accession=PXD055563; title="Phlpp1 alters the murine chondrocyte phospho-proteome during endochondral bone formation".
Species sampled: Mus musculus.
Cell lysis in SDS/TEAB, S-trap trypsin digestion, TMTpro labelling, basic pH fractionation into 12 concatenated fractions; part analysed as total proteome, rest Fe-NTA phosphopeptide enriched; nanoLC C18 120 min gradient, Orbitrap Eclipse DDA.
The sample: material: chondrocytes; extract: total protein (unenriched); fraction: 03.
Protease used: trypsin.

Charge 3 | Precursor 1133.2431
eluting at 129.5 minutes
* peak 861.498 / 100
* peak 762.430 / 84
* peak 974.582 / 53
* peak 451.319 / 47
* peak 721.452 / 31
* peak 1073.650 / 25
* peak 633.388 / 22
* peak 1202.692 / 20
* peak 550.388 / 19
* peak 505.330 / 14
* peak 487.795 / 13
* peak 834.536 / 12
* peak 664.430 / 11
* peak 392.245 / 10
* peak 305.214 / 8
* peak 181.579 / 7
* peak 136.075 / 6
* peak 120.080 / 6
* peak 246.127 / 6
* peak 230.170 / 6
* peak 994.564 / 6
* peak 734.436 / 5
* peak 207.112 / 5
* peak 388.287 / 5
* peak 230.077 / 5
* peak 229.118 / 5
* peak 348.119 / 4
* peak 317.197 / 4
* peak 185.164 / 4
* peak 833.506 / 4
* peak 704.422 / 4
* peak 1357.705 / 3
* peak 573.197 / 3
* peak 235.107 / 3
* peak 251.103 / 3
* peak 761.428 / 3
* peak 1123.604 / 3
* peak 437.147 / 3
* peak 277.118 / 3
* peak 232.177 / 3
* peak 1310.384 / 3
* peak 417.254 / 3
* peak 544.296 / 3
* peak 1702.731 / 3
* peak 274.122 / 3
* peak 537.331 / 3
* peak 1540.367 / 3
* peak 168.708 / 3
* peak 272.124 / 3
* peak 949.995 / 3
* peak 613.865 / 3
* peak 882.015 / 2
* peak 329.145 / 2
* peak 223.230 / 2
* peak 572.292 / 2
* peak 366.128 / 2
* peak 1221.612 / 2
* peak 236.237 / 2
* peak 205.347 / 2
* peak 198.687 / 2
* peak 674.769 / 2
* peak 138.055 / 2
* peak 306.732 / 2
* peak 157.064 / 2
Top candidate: [+304.2071]-SIQEVLVEMTDGGVDYSFEC[+57.0215]IGNVK[+304.2071] - 0.99
Molecular formula: C136[13C]14H239N31[15N]4O49S2; Theoretical neutral mass: 3396.7078 Da; Error: -0.1 ppm; Matched intensity: 85%; Bond coverage: 16 of 24; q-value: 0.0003; From protein: Alcohol dehydrogenase class-3 (Adh5, P28474); Protein positions: 249-273; Taxon: Mus musculus; Observed mass: 3396.707 Da; Residues the ladder does not order: M9-Y16, S17-F18
Labelled peaks:
- y_1, 451.319
- y_2, 550.388
- y_3, 664.430
- y_4, 721.452
- y_5, 834.536
- y_6, 994.564
- y_7, 1123.604
- y_9, 1357.705
- b_1, 392.245
- b_2, 505.330
- b_3, 633.388
- b_4, 762.430
- b_5, 861.498
- b_6, 974.582
- b_7, 1073.650
- b_8, 1202.692
- y_4-NH3, 704.422
- a_4, 734.436
- a_5, 833.506
- internal SF-CO, 207.112
- internal EV, 229.118
- internal DGG, 230.077
- internal SF, 235.107
- internal C[+57.0215]I-CO, 246.127
- internal YS, 251.103
- internal GVD, 272.124
- internal C[+57.0215]I, 274.122
- internal FE, 277.118
- internal DGGV, 329.145
- internal MTD, 348.119
- internal DYS, 366.128
- internal FEC[+57.0215], 437.147
- imm(F), 120.080
- imm(Y), 136.075
- intact tag, 305.214